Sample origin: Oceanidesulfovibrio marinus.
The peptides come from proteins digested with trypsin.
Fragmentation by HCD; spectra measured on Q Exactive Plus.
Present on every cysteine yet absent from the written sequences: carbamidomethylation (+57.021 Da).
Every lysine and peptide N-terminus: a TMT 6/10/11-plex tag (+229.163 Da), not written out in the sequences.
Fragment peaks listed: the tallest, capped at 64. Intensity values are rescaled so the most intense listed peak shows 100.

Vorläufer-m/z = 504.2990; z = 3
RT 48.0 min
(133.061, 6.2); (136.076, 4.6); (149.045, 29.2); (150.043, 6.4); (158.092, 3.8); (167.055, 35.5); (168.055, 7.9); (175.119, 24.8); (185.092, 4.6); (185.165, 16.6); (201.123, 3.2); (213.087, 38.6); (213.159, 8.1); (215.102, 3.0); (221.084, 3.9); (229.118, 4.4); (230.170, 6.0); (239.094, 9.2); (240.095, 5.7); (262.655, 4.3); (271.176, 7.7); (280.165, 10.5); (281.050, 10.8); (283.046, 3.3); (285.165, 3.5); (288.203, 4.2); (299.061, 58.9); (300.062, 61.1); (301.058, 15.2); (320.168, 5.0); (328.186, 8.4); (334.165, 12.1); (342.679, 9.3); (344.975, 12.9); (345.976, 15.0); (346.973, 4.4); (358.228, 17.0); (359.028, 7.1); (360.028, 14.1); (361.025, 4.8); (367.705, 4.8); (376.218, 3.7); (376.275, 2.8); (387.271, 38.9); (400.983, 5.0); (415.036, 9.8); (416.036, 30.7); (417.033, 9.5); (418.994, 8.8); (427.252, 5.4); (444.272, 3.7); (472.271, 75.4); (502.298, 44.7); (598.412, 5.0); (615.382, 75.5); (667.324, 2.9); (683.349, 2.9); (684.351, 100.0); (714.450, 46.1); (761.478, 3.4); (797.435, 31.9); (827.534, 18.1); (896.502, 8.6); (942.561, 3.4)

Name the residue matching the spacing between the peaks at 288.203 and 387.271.
The gap amounts to 99.068; the matching residue is valine (V) at residue mass 99.068.

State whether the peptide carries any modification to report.
Negative.

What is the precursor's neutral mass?
Using (m/z − 1.00728) × 3, the mass is 1509.875 Da.

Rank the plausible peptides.
- QNPDIVLDVLR - 99%

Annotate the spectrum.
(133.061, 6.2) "unknown"; (136.076, 4.6) "unknown"; (149.045, 29.2) "unknown"; (150.043, 6.4) "unknown"; (158.092, 3.8) "y(1)-17"; (167.055, 35.5) "unknown"; (168.055, 7.9) "unknown"; (175.119, 24.8) "y(1)"; (185.092, 4.6) "internal PD-28"; (185.165, 16.6) "internal IV-28"; (201.123, 3.2) "internal DI-28"; (213.087, 38.6) "internal PD"; (213.159, 8.1) "internal IV"; (215.102, 3.0) "internal DV"; (221.084, 3.9) "unknown"; (229.118, 4.4) "internal DI"; (230.170, 6.0) "cleaved tag"; (239.094, 9.2) "unknown"; (240.095, 5.7) "unknown"; (262.655, 4.3) "unknown"; (271.176, 7.7) "y(2)-17"; (280.165, 10.5) "unknown"; (281.050, 10.8) "unknown"; (283.046, 3.3) "unknown"; (285.165, 3.5) "unknown"; (288.203, 4.2) "y(2)"; (299.061, 58.9) "unknown"; (300.062, 61.1) "unknown"; (301.058, 15.2) "unknown"; (320.168, 5.0) "unknown"; (328.186, 8.4) "internal DIV"; (334.165, 12.1) "unknown"; (342.679, 9.3) "unknown"; (344.975, 12.9) "unknown"; (345.976, 15.0) "unknown"; (346.973, 4.4) "unknown"; (358.228, 17.0) "b(1)"; (359.028, 7.1) "unknown"; (360.028, 14.1) "unknown"; (361.025, 4.8) "unknown"; (367.705, 4.8) "unknown"; (376.218, 3.7) "unknown"; (376.275, 2.8) "unknown"; (387.271, 38.9) "y(3)"; (400.983, 5.0) "unknown"; (415.036, 9.8) "unknown"; (416.036, 30.7) "unknown"; (417.033, 9.5) "unknown"; (418.994, 8.8) "unknown"; (427.252, 5.4) "internal VLDV"; (444.272, 3.7) "a(2)"; (472.271, 75.4) "b(2)"; (502.298, 44.7) "y(4)"; (598.412, 5.0) "unknown"; (615.382, 75.5) "y(5)"; (667.324, 2.9) "b(4)-17"; (683.349, 2.9) "unknown"; (684.351, 100.0) "b(4)"; (714.450, 46.1) "y(6)"; (761.478, 3.4) "unknown"; (797.435, 31.9) "b(5)"; (827.534, 18.1) "y(7)"; (896.502, 8.6) "b(6)"; (942.561, 3.4) "y(8)"

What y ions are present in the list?
y1, y2, y3, y4, y5, y6, y7 and y8.